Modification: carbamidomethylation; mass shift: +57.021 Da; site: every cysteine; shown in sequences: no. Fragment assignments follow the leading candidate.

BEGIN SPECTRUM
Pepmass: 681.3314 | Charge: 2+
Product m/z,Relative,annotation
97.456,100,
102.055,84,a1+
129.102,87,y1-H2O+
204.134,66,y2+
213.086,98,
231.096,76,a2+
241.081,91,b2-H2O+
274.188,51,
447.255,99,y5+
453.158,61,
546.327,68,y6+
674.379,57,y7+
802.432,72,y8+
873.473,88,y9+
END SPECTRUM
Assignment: EEETAQQVAATGK (confidence 99%)
Mods: none
Formula: C55H92N16O24
Mass error: +0.9 ppm
Share of listed intensity explained: 72%
Bond coverage: 6 of 12
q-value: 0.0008
Residues whose order the peaks leave open: E1-T4, A9-T11, G12-K13

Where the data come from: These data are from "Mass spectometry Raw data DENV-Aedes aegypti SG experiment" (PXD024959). Organisms in this study: Aedes aegypti and Dengue virus. Digested with trypsin.